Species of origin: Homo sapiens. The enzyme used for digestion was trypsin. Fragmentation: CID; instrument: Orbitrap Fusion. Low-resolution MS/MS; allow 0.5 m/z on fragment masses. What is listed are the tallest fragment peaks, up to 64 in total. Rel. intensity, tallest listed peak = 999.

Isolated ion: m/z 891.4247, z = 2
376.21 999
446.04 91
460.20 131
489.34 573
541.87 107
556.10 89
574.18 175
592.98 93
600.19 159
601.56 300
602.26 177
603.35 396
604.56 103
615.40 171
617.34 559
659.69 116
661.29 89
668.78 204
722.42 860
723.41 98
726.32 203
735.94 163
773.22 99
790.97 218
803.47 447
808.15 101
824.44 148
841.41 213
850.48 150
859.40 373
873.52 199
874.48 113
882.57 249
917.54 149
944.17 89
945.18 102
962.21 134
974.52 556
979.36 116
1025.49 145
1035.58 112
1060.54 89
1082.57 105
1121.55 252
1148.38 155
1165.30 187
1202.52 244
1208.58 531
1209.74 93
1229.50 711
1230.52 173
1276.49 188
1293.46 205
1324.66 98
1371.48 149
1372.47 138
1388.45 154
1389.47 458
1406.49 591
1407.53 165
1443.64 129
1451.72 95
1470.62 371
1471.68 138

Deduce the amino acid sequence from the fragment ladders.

Precursor neutral mass is 1780.835 Da (m/z 891.4247, charge state 2+).

For the y series, read from the C-terminus and start from water plus a proton (19.018):
y1 376.21: +357.19 = K(+229.16)
y2 489.34: +113.13 = L/I
y3 617.34: +128.00 = Q
y4 803.47: +186.13 = W
y5 917.54: +114.07 = N
y6 974.52: +56.98 = G
y7 1121.55: +147.03 = possibly F, or M(+15.99)
y8 1208.58: +87.03 = S
y10 1451.72: +243.14 = maybe D + Q, or E + N, or G + W, or R + S; order not shown
Mass difference, last y ion to MH+: 330.12 = unidentified residues

b ladder, starting at 1.007 for a proton, read from the N-terminus:
b? 446.04: +445.03 = unidentified residues
b? 574.18: +128.14 = Q
b? 661.29: +87.11 = S
b? 808.15: +146.86 = possibly F, or M(+15.99)
b? 979.36: +171.21 = maybe G + N; order not shown
b? 1165.30: +185.94 = W
b? 1293.46: +128.16 = Q
b? 1406.49: +113.03 = L/I
From the last b ion to the whole peptide (MH+ - H2O): 357.34 = K(+229.16)

Across the two ladders, b 446.04 to the complement of y 1451.72: 114.91 = D

That gives [gap 330.12]DQS[gap 146.86]GNWQLK(tmt); these steps do not settle the rest. Each L may be isoleucine.

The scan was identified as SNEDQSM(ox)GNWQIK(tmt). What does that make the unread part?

SNE accounts for the 330.12 gap (calc. 330.118).
M(ox) accounts for the 146.86 gap (calc. 147.035).
Whole peptide: calculated 1780.825 Da, measured 1780.835.

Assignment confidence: highly likely, 90%
Fragment matches: y1 = 376.21 | b4 = 446.04 | y2 = 489.34 | b5-18 = 556.10 | b5 = 574.18 | y3 = 617.34 | b6 = 661.29 | y9^2 = 668.78 | y10^2 = 726.32 | y11^2 = 790.97 | y4 = 803.47 | b7 = 808.15 | parent-18^2 = 882.57 | y5 = 917.54 | b9-17 = 962.21 | y6 = 974.52 | b9 = 979.36 | y7 = 1121.55 | b10-17 = 1148.38 | b10 = 1165.30 | y8 = 1208.58 | y8 isotope = 1209.74 | b11-17 = 1276.49 | b11 = 1293.46 | b12-18 = 1388.45 | b12-17 = 1389.47 | b12 = 1406.49 | b12 isotope = 1407.53 | y10 = 1451.72